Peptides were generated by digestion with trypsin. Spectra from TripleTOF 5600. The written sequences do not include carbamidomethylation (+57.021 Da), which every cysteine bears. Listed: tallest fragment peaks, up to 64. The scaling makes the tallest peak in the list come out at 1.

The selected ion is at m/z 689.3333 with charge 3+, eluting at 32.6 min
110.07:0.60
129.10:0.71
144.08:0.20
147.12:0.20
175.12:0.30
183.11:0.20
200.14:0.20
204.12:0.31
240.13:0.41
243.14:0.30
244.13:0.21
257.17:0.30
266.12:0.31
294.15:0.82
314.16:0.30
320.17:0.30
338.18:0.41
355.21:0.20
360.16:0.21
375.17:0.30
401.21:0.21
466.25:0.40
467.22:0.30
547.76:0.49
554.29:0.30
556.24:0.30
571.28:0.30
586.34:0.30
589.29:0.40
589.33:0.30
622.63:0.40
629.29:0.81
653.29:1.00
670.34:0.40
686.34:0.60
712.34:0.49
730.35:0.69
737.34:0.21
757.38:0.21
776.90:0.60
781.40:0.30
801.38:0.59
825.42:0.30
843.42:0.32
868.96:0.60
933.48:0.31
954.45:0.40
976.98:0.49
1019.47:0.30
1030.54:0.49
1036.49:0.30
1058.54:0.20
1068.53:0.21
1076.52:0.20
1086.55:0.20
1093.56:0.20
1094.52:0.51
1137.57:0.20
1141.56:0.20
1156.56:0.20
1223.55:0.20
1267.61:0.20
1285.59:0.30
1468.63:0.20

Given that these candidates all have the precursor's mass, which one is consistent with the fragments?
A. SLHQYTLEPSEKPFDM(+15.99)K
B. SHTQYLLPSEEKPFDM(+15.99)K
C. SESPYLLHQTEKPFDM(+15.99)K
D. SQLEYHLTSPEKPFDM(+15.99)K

A
Matching the b and y ions to the spectrum gives 14 for A, 10 for B, 7 for C and 9 for D.

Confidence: almost certain, 99%
Labelled peaks: 653.29 = y5, 294.15 = y2, 129.10 = y1-H2O, 730.35 = b6, 110.07 = Imm-H, 1094.52 = y9, 547.76 = y9++, 712.34 = b6-H2O, 338.18 = b3, 954.45 = b8-H2O, 466.25 = b4, 622.63 = y15+++, 843.42 = b7, 781.40 = y6, 320.17 = b3-H2O, 556.24 = y4, 825.42 = b7-H2O, 1285.59 = b11, 1223.55 = y10, 147.12 = y1, 183.11 = b2-H2O, 1076.52 = y9-H2O, 1156.56 = b10, 1267.61 = b11-H2O